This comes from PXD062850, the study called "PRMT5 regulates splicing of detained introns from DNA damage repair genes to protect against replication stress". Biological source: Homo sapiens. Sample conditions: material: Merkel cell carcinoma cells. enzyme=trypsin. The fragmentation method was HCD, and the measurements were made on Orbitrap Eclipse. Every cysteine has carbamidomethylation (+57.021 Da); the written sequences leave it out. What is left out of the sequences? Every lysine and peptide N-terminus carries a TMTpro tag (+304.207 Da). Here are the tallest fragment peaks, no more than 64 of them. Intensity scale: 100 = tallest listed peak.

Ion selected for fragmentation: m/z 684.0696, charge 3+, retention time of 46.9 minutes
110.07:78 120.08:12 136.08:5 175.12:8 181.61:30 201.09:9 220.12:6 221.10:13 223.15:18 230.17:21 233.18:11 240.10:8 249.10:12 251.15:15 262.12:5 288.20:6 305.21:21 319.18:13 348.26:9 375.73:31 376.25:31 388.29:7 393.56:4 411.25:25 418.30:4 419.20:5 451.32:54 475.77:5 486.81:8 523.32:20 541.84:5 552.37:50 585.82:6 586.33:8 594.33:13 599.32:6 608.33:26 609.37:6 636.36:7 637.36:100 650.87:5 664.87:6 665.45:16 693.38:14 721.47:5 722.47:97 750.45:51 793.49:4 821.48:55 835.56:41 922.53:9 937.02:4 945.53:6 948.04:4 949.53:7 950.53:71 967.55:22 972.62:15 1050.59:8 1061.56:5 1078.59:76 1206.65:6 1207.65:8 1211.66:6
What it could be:
#1 AFNLAEQHLGLTK 0.99
Modifications: only the fixed ones
Monoisotopic mass: 2049.1868 Da
Explained intensity: 74%
Cleavages seen: 12 of 12
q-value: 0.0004
Protein: Spectrin beta chain, non-erythrocytic 1 (SPTBN1, Q01082)
Position in protein: 237-249
Precursor neutral mass: 2049.187 Da
Cleavage: one end was not made by the enzyme
Residues whose order the peaks leave open: none
Peak annotations:
  637.36 b3
  722.47 y4
  110.07 immonium H
  1078.59 b7
  950.53 b6
  821.48 b5
  451.32 y1
  750.45 b4
  552.37 y2
  835.56 y5
  376.25 b1
  608.33 b8²⁺
  305.21 tag ion
  523.32 b2
  223.15 int. HL-CO
  665.45 y3
  251.15 int. HL
  972.62 y6
  693.38 b10²⁺
  120.08 immonium F
  201.09 int. AE
  348.26 a1
  922.53 a6
  486.81 y6²⁺
  1050.59 a7
  664.87 b9²⁺
  599.32 b8-H2O²⁺
  609.37 a3
  1061.56 b7-NH3
  262.12 int. FN
  541.84 y7-H2O²⁺
  793.49 a5